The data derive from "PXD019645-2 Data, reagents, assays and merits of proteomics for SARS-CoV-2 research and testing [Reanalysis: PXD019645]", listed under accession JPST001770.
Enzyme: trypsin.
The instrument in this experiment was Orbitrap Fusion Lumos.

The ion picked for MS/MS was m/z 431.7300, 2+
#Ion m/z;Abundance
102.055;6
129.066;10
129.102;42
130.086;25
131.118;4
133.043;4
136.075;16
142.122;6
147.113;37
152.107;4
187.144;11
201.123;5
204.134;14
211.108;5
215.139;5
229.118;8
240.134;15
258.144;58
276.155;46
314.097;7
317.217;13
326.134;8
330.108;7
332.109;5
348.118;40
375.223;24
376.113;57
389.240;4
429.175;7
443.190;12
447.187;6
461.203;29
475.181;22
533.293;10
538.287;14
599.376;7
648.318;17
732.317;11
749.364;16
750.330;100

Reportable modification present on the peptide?
No reportable modification.

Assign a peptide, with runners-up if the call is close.
LTDSELGK (high, 99%)

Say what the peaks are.
y1 147.113
y2 204.134
y3 317.217
y5 533.293
y6 648.318
y7 749.364
b2 215.139
y1-H2O 129.102
y1-NH3 130.086
y5-H2O++ 258.144
a2 187.144
internal-DSE-H2O 314.097
internal-DSE 332.109
Imm-E 102.055

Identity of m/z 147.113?
m/z: 147.113 | Ion: y1 | Description: the last residue (K), charge 1+

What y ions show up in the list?
y1, y2, y3, y5, y6 and y7.

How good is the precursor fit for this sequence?
Referenced to the computed m/z of 431.7295, the error is +1.3 ppm.